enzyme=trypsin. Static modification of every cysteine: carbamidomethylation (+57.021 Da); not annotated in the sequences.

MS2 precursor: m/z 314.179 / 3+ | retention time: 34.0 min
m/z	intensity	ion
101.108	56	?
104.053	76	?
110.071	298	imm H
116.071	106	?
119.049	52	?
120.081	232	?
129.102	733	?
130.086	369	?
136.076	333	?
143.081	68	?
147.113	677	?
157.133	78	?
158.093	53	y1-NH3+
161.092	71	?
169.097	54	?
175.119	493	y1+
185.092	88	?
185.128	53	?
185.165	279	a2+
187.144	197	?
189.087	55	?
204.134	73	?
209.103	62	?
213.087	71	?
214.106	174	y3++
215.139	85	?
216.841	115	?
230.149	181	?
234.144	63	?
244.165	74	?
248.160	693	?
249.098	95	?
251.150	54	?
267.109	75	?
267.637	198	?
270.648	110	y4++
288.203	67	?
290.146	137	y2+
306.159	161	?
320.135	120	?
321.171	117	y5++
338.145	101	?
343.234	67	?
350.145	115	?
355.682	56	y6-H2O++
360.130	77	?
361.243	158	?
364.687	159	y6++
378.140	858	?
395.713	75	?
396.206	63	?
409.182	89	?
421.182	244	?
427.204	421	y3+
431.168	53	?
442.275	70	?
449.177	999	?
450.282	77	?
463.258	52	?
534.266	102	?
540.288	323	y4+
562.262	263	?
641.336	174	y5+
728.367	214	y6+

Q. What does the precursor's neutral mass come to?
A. From (m/z − 1.00728) × 3 we get 939.515 Da.

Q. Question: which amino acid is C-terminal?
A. That is arginine (R).

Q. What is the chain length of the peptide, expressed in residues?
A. Its length is 8 residues.

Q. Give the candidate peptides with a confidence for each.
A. LVSTIHDR 99%

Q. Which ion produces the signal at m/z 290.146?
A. The peak at m/z 290.146 is the ion y2+, which here means the last 2 residues (DR), charge 1+.

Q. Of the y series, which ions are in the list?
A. y1, y2, y3, y4, y5 and y6.